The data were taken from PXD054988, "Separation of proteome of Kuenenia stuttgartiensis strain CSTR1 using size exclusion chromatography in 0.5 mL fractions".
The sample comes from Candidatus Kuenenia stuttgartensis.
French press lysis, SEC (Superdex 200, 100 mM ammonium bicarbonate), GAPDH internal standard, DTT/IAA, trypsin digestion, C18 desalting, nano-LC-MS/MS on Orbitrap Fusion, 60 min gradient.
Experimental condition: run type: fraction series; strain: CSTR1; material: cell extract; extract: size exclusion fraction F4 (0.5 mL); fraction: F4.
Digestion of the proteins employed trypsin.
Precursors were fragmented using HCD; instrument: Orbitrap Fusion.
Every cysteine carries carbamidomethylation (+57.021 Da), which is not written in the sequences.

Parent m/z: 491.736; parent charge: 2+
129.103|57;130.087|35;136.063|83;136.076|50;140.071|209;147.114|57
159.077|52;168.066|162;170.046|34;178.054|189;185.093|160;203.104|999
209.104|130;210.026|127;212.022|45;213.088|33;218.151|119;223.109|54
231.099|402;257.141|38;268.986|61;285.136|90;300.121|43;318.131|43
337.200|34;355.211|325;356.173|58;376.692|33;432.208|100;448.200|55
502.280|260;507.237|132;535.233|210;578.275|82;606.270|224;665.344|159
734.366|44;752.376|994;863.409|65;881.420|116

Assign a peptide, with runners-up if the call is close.
TESYFHAK 99%

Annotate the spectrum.
203.104 = a2; 752.376 = y6; 231.099 = b2; 355.211 = y3; 502.280 = y4; 535.233 = internal SYFH; 665.344 = y5; 209.104 = internal HA; 218.151 = y2; 881.420 = y7; 432.208 = y7-H2O²⁺; 285.136 = internal FH; 863.409 = y7-H2O; 356.173 = internal FHA; 129.103 = y1-H2O; 147.114 = y1; 448.200 = internal YFH; 136.076 = imm Y; 734.366 = y6-H2O; 318.131 = b3; 300.121 = b3-H2O; 257.141 = internal FH-CO; 130.087 = y1-NH3; 337.200 = y3-H2O; 376.692 = y6²⁺; 213.088 = b2-H2O

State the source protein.
DevR family CRISPR-associated autoregulator (KSMBR1_0479, Q1Q4B5, Kuenenia stuttgartiensis), residues 161 to 168; it is shared, with other genes numbering 1.

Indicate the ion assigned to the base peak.
The m/z 203.104 peak is a2, meaning the first 2 residues (TE), charge 1+, minus CO.